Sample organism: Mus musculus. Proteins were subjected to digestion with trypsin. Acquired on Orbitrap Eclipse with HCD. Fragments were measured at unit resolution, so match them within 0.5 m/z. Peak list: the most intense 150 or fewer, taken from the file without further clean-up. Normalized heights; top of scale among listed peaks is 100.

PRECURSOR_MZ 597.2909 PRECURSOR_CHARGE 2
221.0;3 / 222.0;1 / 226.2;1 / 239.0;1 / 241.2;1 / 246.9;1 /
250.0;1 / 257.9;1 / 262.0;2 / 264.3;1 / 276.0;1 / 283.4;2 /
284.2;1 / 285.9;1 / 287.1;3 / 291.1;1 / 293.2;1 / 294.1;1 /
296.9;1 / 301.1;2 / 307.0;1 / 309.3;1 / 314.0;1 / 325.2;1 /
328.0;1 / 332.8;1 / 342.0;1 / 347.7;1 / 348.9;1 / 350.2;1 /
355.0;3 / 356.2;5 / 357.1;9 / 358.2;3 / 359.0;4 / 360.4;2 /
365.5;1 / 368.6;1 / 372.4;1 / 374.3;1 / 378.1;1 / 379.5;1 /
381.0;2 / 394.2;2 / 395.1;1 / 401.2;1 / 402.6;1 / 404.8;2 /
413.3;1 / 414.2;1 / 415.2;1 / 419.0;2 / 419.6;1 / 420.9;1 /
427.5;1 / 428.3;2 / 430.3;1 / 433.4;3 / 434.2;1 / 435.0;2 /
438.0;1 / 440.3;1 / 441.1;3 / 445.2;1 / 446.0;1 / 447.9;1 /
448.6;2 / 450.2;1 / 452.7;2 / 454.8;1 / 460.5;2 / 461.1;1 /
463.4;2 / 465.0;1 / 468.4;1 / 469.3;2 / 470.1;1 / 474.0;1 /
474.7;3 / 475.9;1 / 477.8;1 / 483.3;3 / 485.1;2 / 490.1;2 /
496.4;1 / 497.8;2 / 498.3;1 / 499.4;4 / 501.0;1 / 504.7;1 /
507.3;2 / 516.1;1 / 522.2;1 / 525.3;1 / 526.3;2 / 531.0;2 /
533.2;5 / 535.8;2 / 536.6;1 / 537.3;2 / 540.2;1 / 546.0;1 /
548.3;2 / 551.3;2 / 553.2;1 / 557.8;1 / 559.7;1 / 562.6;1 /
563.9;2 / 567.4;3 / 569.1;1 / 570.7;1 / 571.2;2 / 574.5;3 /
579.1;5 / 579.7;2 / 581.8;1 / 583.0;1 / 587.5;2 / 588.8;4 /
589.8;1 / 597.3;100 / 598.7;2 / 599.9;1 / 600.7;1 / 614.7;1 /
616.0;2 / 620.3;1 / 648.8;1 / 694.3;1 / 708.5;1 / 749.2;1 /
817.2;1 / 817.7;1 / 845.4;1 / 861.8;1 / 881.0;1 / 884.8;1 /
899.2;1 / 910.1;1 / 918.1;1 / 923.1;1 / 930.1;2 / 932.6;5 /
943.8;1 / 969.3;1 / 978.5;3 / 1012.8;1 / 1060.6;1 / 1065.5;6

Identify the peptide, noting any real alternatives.
KSDNEATVSSR
Posterior probability: 95%

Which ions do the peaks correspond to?
y10 (1065.5), y10^2 (533.2), b9 (932.6), y9 (978.5), b4 (445.2), y6 (620.3), y4-H2O (430.3)